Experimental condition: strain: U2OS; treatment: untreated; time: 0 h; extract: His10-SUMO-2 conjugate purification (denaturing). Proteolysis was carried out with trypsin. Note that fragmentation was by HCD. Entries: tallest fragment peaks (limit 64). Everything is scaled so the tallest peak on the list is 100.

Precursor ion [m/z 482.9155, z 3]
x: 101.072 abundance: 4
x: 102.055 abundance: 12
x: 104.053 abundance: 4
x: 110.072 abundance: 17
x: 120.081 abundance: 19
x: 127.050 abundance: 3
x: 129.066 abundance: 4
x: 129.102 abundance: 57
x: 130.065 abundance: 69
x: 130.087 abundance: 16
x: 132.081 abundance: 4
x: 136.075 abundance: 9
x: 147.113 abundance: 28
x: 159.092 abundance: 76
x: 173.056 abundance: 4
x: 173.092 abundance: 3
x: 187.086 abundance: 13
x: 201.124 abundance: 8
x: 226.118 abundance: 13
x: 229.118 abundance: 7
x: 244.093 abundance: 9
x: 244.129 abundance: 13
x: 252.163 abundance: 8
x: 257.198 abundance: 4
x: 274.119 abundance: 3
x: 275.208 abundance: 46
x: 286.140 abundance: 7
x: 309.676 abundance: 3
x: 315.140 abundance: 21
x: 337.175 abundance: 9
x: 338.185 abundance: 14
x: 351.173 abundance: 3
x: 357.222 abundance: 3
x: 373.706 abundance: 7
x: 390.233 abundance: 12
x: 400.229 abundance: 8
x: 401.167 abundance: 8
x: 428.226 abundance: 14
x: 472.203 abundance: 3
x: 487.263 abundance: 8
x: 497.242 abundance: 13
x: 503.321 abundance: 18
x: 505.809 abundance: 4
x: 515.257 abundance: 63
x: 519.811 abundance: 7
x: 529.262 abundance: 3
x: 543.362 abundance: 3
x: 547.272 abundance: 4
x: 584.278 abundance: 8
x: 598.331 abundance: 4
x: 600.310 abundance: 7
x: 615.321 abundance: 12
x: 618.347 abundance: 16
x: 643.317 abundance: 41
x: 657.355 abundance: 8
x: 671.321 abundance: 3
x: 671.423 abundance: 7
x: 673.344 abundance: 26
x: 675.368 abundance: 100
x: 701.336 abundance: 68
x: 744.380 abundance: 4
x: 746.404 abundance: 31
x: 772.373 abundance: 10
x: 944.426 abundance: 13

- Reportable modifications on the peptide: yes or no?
  Yes, specifically carbamylation on the N-terminus.

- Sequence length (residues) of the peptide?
  12 residues in total.

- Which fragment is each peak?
  147.113: y1 +K; 275.208: y2 +K; 390.233: y3 +D; 503.321: y4 +L; 252.163: y4²⁺; 618.347: y5 +D; 309.676: y5²⁺; 675.368: y6 +G; 338.185: y6²⁺; 746.404: y7 +A; 373.706: y7²⁺; 315.140: b2 +(carb)-DR; 428.226: b3 +I; 515.257: b4 +S; 701.336: b5 +W; 351.173: b5²⁺; 772.373: b6 +A; 944.426: b8 +GD; 529.262: b9²⁺ +L; 129.102: y1-H2O; 130.087: y1-NH3; 257.198: y2-H2O; 657.355: y6-H2O; 497.242: b4-H2O; 400.229: a3; 487.263: a4; 673.344: a5; 744.380: a6; 101.072: int AG-CO; 129.066: int AG; 173.056: int GD; 201.124: int IS; 229.118: int DL; 244.093: int AGD; 244.129: int DK; 274.119: int SW; 286.140: int GDL; 357.222: int RIS; 401.167: int GDLD; 159.092: Imm-W

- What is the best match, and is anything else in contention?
  (carb)-DRISWAGDLDKK
Reliability: 99%

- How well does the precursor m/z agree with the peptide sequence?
  The computed m/z is 482.9160; the error is therefore -1.1 ppm.

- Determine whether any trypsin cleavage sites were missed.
  The number of missed sites is 2: after R2 and K11.

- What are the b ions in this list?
  b2, b3, b4, b5, b6, b8 and b9.

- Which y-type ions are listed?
  y1, y2, y3, y4, y5, y6 and y7.